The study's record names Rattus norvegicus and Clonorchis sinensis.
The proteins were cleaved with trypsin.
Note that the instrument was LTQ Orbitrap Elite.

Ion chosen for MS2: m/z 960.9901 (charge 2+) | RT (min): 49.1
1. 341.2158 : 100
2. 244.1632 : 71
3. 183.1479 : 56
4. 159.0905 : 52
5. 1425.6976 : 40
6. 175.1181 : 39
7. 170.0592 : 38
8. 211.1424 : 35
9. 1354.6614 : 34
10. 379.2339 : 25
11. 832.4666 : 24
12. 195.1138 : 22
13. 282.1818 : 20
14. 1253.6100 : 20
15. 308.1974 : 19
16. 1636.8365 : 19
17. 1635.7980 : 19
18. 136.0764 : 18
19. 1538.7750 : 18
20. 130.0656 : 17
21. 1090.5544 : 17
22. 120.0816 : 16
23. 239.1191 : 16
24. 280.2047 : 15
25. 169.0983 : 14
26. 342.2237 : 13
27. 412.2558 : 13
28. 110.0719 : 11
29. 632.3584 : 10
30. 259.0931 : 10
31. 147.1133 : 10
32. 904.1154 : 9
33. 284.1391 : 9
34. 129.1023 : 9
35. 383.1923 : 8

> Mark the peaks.
136.0764	Y immonium
175.1181	y1
282.1818	int. PIA
308.1974	int. PPI
379.2339	int. PPIA
383.1923	b4
632.3584	y5
832.4666	y7
1090.5544	y9
1253.6100	y10
1354.6614	y11
1425.6976	y12
1538.7750	y13

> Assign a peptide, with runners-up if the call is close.
TSPPIATYEESLAC[Carbamidomethyl]LLR
How sure: confident

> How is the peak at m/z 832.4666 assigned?
Assignment for m/z 832.4666: y7, i.e. the last 7 residues (SLACLLR), charge 1+.

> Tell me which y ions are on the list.
y1, y5, y7, y9, y10, y11, y12 and y13.

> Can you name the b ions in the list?
b4.